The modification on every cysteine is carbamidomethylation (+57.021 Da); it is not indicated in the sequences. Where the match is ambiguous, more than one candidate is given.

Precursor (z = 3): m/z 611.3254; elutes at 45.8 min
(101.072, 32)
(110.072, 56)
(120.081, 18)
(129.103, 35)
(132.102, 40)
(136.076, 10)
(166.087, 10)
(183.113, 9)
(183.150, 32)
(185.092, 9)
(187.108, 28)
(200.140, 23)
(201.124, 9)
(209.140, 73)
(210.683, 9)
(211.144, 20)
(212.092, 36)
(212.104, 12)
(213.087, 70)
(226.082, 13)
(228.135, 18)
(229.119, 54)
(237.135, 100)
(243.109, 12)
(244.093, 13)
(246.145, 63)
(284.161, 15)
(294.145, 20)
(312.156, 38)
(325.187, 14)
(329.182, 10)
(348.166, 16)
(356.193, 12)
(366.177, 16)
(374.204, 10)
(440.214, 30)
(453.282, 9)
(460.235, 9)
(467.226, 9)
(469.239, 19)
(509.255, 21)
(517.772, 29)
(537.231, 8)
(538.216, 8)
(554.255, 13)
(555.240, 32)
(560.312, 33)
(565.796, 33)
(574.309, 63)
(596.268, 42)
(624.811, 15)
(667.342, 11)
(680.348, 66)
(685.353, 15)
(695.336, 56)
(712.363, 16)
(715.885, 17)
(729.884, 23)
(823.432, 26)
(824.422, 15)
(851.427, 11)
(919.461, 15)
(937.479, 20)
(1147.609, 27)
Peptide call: HVETEVKNPLPDVQNI
Reliability: confident
Modified residues: none; Monoisotopic mass: 1830.9476 Da; Explained intensity: 76%; Bond coverage: 13 of 15; Order not fixed by the main ion series: H1-V2, P11-D12
Ion assignments:
| m/z | ion |
|---|---|
| 132.10 | y1+ |
| 246.15 | y2+ |
| 374.20 | y3+ |
| 685.35 | y6+ |
| 237.14 | b2+ |
| 366.18 | b3+ |
| 467.23 | b4+ |
| 596.27 | b5+ |
| 695.34 | b6+ |
| 823.43 | b7+ |
| 937.48 | b8+ |
| 469.24 | b8++ |
| 517.77 | b9++ |
| 1147.61 | b10+ |
| 574.31 | b10++ |
| 680.35 | b12++ |
| 729.88 | b13++ |
| 228.14 | y2-H2O+ |
| 229.12 | y2-NH3+ |
| 356.19 | y3-H2O+ |
| 667.34 | y6-H2O+ |
| 560.31 | y10-H2O++ |
| 919.46 | b8-H2O+ |
| 460.24 | b8-H2O++ |
| 509.26 | b9-NH3++ |
| 565.80 | b10-NH3++ |
| 209.14 | a2+ |
| 183.15 | PL-CO internal |
| 185.09 | PD-CO internal |
| 211.14 | PL internal |
| 212.10 | NP internal |
| 213.09 | PD internal |
| 243.11 | QN internal |
| 312.16 | PDV internal |
| 325.19 | NPL internal |
| 440.21 | PDVQ internal |
| 453.28 | KNPL internal |
| 554.26 | PDVQN internal |
| 101.07 | immonium Q |
| 110.07 | immonium H |

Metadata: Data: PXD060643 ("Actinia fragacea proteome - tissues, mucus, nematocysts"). Sample organism: Actinia fragacea. The peptides come from proteins digested with trypsin. The instrument in this experiment was Q Exactive HF; ions were fragmented by HCD.